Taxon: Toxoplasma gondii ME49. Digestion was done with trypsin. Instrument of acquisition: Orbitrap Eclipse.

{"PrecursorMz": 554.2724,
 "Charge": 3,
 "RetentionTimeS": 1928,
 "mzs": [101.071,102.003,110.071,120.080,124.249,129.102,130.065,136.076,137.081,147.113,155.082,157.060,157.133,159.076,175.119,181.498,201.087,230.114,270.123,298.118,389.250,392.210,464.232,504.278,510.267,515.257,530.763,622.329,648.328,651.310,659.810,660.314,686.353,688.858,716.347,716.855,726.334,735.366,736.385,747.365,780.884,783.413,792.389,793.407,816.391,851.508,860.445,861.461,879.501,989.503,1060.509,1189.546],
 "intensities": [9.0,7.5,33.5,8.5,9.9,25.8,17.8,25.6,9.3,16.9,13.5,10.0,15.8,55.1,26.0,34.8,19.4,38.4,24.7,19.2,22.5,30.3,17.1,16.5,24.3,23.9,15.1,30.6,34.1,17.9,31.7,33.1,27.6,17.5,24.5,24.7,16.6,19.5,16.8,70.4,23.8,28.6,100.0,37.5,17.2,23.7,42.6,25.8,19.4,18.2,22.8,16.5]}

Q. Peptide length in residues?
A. 15 amino acid residues.

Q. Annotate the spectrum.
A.
  129.10 y1-H2O
  147.11 y1
  159.08 b2
  230.11 b3
  530.76 y9++
  659.81 y11++
  660.31 y11++ 13C
  716.35 y12++
  716.86 y12++ 13C
  747.37 y6
  860.45 y7
  989.50 y8
  1060.51 y9

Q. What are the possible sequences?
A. TGAIEEAELGEEREK
Conf.: almost certain

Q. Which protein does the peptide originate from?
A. Cyclic nucleotide-binding domain-containing protein (TGME49_219070, S8EN17), residues 584 to 598; the same sequence is also encoded elsewhere (other genes: 1).

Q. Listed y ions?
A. y1, y6, y7, y8, y9, y11 and y12.

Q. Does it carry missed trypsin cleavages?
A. The sequence shows 1: after R13.

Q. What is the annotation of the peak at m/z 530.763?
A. m/z 530.763 is y9++: the last 9 residues (AELGEEREK), charge 2+.